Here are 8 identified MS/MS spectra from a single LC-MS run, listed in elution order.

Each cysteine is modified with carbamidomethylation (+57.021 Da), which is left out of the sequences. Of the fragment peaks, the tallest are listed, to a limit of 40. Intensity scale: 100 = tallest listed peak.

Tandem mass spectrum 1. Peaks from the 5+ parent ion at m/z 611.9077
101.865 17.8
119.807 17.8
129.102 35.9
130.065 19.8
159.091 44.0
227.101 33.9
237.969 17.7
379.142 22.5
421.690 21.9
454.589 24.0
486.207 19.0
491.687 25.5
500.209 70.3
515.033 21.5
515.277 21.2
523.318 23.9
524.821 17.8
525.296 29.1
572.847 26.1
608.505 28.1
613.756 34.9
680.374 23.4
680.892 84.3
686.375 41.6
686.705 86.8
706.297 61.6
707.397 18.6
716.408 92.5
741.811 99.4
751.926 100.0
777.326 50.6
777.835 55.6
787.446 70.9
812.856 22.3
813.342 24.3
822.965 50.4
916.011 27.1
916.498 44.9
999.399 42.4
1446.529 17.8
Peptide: CGHCKNLEPEWAAAASEVKEQTKGKVK (prob. 90%)
Monoisotopic mass: 3054.5015 Da; Bond coverage: 10 of 26; Observed mass: 3054.502 Da
Fragment annotation: {"y1-H2O": 129.102, "imm W": 159.091, "internal-EP": 227.101, "b6++": 379.142, "b8-NH3++": 491.687, "b8++": 500.209, "y9++": 523.318, "y15+++": 525.296, "y10++": 572.847, "precursor-NH3^5": 608.505, "y12++": 680.892, "y19+++": 686.375, "y19+++ isotope": 686.705, "b11++": 706.297, "y13-H2O++": 707.397, "y13++": 716.408, "b12++": 741.811, "y14++": 751.926, "b13++": 777.326, "y15++": 787.446, "b14++": 812.856, "y16++": 822.965, "y17++": 916.011, "b8": 999.399}

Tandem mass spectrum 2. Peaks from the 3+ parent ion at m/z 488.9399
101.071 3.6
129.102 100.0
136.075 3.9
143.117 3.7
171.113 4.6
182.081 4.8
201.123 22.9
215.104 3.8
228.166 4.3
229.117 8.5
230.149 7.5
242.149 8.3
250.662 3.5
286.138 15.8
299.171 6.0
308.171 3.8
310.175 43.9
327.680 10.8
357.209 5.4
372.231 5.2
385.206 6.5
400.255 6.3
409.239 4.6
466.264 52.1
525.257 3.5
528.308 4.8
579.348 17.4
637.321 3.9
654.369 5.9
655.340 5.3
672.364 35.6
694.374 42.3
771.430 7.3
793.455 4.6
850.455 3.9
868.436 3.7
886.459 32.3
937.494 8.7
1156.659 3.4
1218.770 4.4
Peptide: TKGLQSGVDIGVKY (prob. 98%)
Monoisotopic mass: 1463.7984 Da; Bond coverage: 11 of 13; Observed mass: 1463.798 Da
Fragment annotation: {"imm Q": 101.071, "imm Y": 136.075, "internal-GL-CO": 143.117, "internal-GL": 171.113, "y1": 182.081, "internal-DI-CO": 201.123, "internal-DI": 229.117, "b2": 230.149, "internal-LQ": 242.149, "internal-DIG": 286.138, "b6-H2O++": 299.171, "b6++": 308.171, "y2": 310.175, "b7-H2O++": 327.680, "internal-GVDI": 385.206, "b4": 400.255, "y3": 409.239, "y4": 466.264, "b5": 528.308, "y5": 579.348, "b7-NH3": 655.340, "b7": 672.364, "y6": 694.374, "b8": 771.430, "y8": 850.455, "b9-H2O": 868.436, "b9": 886.459, "y9": 937.494}

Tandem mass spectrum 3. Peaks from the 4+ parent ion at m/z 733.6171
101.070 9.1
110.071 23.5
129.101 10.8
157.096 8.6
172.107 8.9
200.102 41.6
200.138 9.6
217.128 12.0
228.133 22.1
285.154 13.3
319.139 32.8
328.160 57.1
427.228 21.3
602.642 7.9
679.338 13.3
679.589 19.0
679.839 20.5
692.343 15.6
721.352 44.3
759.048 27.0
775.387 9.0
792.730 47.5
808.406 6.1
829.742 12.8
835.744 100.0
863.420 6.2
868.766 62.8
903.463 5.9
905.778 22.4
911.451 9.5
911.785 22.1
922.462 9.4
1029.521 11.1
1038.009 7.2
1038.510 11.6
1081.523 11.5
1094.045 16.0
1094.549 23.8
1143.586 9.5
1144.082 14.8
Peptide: [Carbamyl]-GVQVETISPGDGRTFPKRGQTCVVHY (prob. 90%)
Monoisotopic mass: 2930.4457 Da; Bond coverage: 9 of 25; Observed mass: 2930.439 Da
Fragment annotation: {"imm Q": 101.070, "imm H": 110.071, "a2": 172.107, "b2": 200.102, "internal-VQ-CO": 200.138, "internal-VQ": 228.133, "y2": 319.139, "b3": 328.160, "b4": 427.228, "y15+++": 602.642, "y18+++": 692.343, "y19+++": 721.352, "y20+++": 759.048, "y21+++": 792.730, "y22+++": 835.744, "y23+++": 868.766, "y15++": 903.463, "y24+++": 911.451, "y24+++ isotope": 911.785, "y18++": 1038.009, "y18++ isotope": 1038.510, "y19++": 1081.523}

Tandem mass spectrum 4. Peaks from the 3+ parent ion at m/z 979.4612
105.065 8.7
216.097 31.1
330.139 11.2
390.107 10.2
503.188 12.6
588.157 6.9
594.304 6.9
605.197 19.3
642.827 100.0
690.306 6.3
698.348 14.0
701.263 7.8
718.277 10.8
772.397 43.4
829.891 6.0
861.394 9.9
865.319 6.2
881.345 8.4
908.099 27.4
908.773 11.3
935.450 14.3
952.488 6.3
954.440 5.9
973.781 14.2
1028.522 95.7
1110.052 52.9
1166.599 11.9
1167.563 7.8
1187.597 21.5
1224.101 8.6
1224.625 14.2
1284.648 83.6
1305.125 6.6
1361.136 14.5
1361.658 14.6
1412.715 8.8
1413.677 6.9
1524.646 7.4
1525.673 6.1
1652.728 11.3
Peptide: SQNCDIYPGKDFVQPPTKICVGCPR (prob. 90%)
Monoisotopic mass: 2935.3779 Da; Bond coverage: 10 of 24; Observed mass: 2935.362 Da
Fragment annotation: {"b2": 216.097, "b3": 330.139, "internal-NCD": 390.107, "internal-NCDI": 503.188, "y10++": 594.304, "b5": 605.197, "y11++": 642.827, "y12-NH3++": 698.348, "b6-NH3": 701.263, "b6": 718.277, "y7": 861.394, "b7": 881.345, "precursor-NH3+++": 973.781, "y18++": 1028.522, "y19++": 1110.052, "y20++": 1166.599, "y10": 1187.597, "y21++": 1224.101, "y11": 1284.648, "y23++": 1361.136, "y12": 1412.715, "b14": 1652.728}

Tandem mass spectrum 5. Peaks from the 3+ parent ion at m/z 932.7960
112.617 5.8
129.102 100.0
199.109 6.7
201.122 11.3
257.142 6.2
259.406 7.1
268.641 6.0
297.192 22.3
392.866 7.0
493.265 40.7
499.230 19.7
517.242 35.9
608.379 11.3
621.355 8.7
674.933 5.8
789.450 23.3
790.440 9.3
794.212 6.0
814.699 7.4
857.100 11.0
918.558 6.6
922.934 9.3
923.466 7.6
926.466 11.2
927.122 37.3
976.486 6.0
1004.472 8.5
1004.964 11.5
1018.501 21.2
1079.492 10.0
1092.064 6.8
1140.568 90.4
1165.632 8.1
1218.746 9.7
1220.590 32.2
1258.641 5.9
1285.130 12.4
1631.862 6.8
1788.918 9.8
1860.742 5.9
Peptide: EVKCPFPSRPDNGFVNYPAKPTLY (prob. 90%)
Monoisotopic mass: 2795.3741 Da; Bond coverage: 10 of 23; Observed mass: 2795.366 Da
Fragment annotation: {"internal-PT": 199.109, "a2": 201.122, "internal-PAK": 297.192, "y4": 493.265, "b4-H2O": 499.230, "b4": 517.242, "internal-PAKPTL": 608.379, "y5": 621.355, "y7": 789.450, "b16++": 922.934, "y16++": 926.466, "precursor-NH3+++": 927.122, "b17++": 1004.472, "y18++": 1018.501, "b19-H2O++": 1079.492, "y19++": 1092.064, "y20++": 1140.568, "y10": 1165.632, "y21++": 1220.590}

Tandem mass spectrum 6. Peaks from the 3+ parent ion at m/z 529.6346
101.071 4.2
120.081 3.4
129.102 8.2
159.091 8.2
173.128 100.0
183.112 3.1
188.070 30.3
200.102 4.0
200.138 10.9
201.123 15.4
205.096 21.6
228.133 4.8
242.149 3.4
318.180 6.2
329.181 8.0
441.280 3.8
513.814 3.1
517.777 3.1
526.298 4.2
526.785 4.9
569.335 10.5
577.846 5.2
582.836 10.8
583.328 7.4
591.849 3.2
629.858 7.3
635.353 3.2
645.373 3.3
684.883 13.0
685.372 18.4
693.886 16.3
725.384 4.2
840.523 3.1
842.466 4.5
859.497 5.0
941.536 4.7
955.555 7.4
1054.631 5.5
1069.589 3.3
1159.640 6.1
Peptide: SIQVDGKTIKAQIW (prob. 99%)
Monoisotopic mass: 1585.8828 Da; Bond coverage: 7 of 13; Observed mass: 1585.882 Da
Fragment annotation: {"imm Q": 101.071, "imm W": 159.091, "a2": 173.128, "b2-H2O": 183.112, "internal-AQ": 200.102, "internal-KA": 200.138, "b2": 201.123, "y1": 205.096, "internal-QV": 228.133, "internal-IQ": 242.149, "y2": 318.180, "b3": 329.181, "internal-IKAQ": 441.280, "y11++": 629.858, "b12++": 635.353, "y5": 645.373, "y12-H2O++": 684.883, "y12-NH3++": 685.372, "y12++": 693.886, "y7-NH3": 842.466, "y7": 859.497, "y10": 1159.640}

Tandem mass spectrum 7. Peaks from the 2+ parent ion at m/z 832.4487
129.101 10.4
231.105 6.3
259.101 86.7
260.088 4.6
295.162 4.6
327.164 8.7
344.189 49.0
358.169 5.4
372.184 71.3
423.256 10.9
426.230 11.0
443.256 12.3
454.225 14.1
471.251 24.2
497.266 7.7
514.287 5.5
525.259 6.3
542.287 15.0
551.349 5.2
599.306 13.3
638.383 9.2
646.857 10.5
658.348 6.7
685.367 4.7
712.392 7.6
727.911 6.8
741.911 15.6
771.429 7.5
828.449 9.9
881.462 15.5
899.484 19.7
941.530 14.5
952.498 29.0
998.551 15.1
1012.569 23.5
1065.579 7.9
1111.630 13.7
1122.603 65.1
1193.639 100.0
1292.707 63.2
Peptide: SGNIVAGIANESKKLY (prob. 90%)
Monoisotopic mass: 1662.8941 Da; Bond coverage: 12 of 15; Observed mass: 1662.883 Da
Fragment annotation: {"a3": 231.105, "b3": 259.101, "y2": 295.162, "a4": 344.189, "b4": 372.184, "y3": 423.256, "a5": 443.256, "b5-NH3": 454.225, "b5": 471.251, "b6-NH3": 525.259, "b6": 542.287, "y4": 551.349, "b7": 599.306, "y5": 638.383, "y12++": 646.857, "b14++": 685.367, "b8": 712.392, "b15++": 741.911, "y7": 881.462, "y8": 952.498, "y9": 1065.579, "y10": 1122.603, "y11": 1193.639, "y12": 1292.707}

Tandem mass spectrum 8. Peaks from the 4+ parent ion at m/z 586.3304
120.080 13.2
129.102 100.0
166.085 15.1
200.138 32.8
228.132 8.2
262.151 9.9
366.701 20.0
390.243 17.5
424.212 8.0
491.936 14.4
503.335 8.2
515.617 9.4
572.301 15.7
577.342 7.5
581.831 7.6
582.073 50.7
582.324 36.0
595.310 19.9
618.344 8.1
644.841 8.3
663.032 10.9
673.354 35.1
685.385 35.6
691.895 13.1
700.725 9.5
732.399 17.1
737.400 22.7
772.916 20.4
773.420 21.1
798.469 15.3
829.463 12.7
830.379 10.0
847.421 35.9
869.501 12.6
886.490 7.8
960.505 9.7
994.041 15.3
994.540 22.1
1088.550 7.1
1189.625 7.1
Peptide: KNISEIIAKGVTQIDNDLKSR (prob. 99%)
Monoisotopic mass: 2341.2965 Da; Bond coverage: 16 of 20; Observed mass: 2341.292 Da
Fragment annotation: {"internal-AK": 200.138, "internal-NI": 228.132, "y2": 262.151, "y6++": 366.701, "y3": 390.243, "y7++": 424.212, "y13+++": 491.936, "y4": 503.335, "y14+++": 515.617, "b5": 572.301, "b11++": 577.342, "precursor-H2O++++": 581.831, "precursor-NH3++++": 582.073, "precursor-NH3++++ isotope": 582.324, "y10++": 595.310, "y11++": 644.841, "y18+++": 663.032, "y12++": 673.354, "b6": 685.385, "b13++": 691.895, "y19+++": 700.725, "y6": 732.399, "y13++": 737.400, "y14++": 772.916, "y14++ isotope": 773.420, "b7": 798.469, "y15++": 829.463, "y7": 847.421, "b8": 869.501, "y8": 960.505, "y18++": 994.041, "y18++ isotope": 994.540, "y9": 1088.550, "y10": 1189.625}

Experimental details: This one is from Homo sapiens. Fragmentation technique: HCD.